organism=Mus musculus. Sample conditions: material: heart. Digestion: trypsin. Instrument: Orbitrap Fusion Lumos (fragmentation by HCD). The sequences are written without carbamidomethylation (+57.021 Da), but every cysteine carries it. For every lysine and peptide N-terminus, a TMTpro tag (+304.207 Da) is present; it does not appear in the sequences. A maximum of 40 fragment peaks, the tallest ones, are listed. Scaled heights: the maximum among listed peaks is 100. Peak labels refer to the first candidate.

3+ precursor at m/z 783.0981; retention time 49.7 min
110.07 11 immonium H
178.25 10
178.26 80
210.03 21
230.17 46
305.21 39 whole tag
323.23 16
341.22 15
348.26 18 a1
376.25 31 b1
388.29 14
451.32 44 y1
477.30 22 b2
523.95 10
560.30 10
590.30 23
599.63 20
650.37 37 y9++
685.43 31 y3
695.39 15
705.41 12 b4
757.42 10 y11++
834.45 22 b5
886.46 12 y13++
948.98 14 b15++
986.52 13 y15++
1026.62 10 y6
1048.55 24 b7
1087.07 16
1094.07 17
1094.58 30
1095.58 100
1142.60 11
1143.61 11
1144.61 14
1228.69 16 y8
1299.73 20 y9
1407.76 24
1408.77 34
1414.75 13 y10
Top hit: ATVEEVDAAMNARPHK
How sure: 0.99
Next best: none in contention
PTMs: only the fixed ones
Formula: C88[13C]14H169N25[15N]4O31S
Bond coverage: 11 of 15
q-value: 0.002
Source protein: Heterogeneous nuclear ribonucleoprotein A1 (Hnrnpa1, P49312)
Position in protein: 63-78
Termini: one end was not made by the enzyme
Order not fixed by the main ion series: A9-M10, N11-R13, P14-H15